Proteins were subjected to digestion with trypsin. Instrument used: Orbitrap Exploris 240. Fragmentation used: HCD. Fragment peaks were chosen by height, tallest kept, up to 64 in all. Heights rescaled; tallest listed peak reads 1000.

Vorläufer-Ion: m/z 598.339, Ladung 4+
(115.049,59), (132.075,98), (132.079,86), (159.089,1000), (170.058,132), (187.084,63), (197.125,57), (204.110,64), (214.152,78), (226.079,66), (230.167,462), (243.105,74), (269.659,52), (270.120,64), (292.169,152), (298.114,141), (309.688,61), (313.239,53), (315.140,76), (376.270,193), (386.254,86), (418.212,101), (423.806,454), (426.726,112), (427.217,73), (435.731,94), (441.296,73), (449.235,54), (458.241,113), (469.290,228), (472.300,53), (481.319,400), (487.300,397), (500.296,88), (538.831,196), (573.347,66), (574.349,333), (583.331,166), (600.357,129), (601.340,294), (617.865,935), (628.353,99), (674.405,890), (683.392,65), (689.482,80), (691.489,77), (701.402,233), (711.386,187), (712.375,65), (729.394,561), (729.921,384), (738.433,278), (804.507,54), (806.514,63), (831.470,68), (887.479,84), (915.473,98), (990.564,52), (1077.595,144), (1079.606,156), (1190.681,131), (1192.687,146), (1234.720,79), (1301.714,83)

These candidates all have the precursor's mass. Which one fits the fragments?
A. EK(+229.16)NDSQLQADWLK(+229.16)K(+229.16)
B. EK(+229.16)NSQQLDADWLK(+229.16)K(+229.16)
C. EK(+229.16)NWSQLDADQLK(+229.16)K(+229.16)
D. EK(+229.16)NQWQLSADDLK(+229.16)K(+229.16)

The answer is D.

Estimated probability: 99%
What each peak is:
imm W	159.09
tag ion	230.17
int NQ	243.11
b3-H2O++	292.17
int QW	315.14
y1	376.27
y3++	423.81
b5-H2O++	449.24
b5++	458.24
b2-H2O	469.29
int K(+229.16)N	472.30
y4++	481.32
b2	487.30
y5++	538.83
a3	573.35
y6++	574.35
b3-H2O	583.33
int K(+229.16)NQ	600.36
b3	601.34
y7++	617.87
y8++	674.41
a4	701.40
b4-H2O	711.39
b4-NH3	712.38
b4	729.39
y9-NH3++	729.92
y9++	738.43
y10++	831.47
a5	887.48
b5	915.47
y7	1234.72